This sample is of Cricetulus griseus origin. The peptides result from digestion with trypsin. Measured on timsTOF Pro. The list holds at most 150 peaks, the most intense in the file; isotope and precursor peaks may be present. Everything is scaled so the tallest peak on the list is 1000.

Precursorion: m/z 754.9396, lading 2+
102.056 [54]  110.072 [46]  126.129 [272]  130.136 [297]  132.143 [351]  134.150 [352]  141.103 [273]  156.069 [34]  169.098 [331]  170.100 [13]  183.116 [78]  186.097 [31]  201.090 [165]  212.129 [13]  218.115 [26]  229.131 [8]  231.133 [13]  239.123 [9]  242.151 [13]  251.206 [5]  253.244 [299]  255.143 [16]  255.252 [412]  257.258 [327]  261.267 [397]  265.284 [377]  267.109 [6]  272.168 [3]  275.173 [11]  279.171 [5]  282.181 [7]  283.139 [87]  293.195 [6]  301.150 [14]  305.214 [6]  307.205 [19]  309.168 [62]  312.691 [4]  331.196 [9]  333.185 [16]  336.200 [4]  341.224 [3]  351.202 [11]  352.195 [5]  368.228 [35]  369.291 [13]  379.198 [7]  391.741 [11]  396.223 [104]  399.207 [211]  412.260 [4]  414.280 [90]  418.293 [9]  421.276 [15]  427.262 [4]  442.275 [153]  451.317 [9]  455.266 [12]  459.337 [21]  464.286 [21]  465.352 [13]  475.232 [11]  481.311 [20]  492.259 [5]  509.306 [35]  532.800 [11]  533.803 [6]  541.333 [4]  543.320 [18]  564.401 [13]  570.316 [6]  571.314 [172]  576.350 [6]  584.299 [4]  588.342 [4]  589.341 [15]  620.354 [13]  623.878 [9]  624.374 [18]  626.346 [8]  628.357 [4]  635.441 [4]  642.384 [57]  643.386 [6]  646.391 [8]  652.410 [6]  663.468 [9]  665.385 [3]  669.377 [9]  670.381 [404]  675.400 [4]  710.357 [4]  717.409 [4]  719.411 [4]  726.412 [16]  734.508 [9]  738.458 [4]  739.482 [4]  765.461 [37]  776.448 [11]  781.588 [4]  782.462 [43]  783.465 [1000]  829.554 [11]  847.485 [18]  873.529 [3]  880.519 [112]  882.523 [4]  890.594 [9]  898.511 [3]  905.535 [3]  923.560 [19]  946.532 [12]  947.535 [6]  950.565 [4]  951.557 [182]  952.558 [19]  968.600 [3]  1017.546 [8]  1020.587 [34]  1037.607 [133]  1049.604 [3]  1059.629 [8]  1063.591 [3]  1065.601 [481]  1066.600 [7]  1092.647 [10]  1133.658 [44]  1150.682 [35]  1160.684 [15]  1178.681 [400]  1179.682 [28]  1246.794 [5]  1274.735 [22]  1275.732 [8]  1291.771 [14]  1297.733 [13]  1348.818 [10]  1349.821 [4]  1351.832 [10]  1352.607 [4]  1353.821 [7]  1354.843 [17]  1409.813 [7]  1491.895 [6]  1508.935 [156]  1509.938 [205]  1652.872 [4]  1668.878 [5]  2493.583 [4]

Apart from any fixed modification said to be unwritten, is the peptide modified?
Yes, the peptide is modified: a TMTpro tag on the N-terminus.

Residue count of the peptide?
11 residues.

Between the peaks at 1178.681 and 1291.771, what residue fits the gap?
Peak-to-peak difference 113.090; matches leucine or isoleucine (L/I), residue mass 113.084.

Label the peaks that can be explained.
y2 +QA (218.12), y3 +I (331.20), y7 (726.41), b1 +(+304.21)-H (442.28), b2 +E (571.31), b3 +V (670.38), b4 +L (783.47), b5 +P (880.52), b6 +A (951.56), b7 +N (1065.60), b8 +L (1178.68), b9 +I (1291.77), b9²⁺ (646.39), y2-NH3 (201.09), y10-H2O (1049.60), b4-H2O (765.46), b8-H2O (1160.68), b9-NH3 (1274.74), a1 (414.28), a2 (543.32), a3 (642.38), a6 (923.56), a7 (1037.61), a8 (1150.68), internal-PA-CO (141.10), internal-PA (169.10), internal-IQ (242.15), internal-LPA (282.18), internal-PAN (283.14), internal-LPAN (396.22), internal-PANLI (509.31), immonium E (102.06), immonium H (110.07), cleaved tag (305.21), tag reporter (126.13), tag reporter (130.14), tag reporter (132.14), tag reporter (134.15), internal-PA isotope (170.10), a3 isotope (643.39), b6 isotope (952.56), b7 isotope (1066.60), b8 isotope (1179.68), b9-NH3 isotope (1275.73)

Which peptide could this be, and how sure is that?
(+304.21)-HEVLPANLIQA
Estimated probability: 0.99

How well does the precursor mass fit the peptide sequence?
The m/z calculates to 754.9414, so the error is -2.4 ppm.

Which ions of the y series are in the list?
y2, y3 and y7.

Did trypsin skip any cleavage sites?
None present.